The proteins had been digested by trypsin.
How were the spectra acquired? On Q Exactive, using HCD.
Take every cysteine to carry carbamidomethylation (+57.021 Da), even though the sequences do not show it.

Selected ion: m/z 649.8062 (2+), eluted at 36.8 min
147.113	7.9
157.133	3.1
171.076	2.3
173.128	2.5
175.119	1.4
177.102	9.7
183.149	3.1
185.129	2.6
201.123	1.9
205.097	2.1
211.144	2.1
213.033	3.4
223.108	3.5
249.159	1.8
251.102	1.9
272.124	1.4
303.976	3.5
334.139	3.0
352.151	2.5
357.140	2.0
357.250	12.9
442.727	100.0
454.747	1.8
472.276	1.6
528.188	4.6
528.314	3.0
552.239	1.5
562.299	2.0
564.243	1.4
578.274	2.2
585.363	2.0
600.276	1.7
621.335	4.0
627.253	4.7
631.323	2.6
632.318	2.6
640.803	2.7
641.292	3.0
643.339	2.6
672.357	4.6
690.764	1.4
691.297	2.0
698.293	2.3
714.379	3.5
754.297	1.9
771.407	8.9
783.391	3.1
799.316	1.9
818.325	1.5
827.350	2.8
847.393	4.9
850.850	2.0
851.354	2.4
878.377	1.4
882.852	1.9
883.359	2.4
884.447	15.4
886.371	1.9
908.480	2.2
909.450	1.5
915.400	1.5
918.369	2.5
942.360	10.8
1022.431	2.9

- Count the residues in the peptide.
  It contains 11 residues.

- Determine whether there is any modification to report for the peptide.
  Yes, the peptide has acetylation on the N-terminus.

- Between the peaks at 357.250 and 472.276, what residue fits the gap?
  A difference of 115.026 is observed; it matches aspartate (D), residue mass 115.027.

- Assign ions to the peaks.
  147.113 (y1); 357.250 (y3); 454.747 (y8^2); 472.276 (y4); 528.188 (b4); 578.274 (y10^2); 627.253 (b5); 640.803 (p-18^2); 641.292 (p-17^2); 672.357 (y6); 698.293 (b6); 908.480 (y8); 942.360 (b8)

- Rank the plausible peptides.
  * (ac)-TSCHVAEDPIK	confident

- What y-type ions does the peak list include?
  y1, y3, y4, y6, y8 and y10.

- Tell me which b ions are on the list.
  b4, b5, b6 and b8.

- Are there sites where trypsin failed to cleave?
  No missed sites.

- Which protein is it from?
  Aspartoacylase (ASPA, P46446), residues 2 to 12.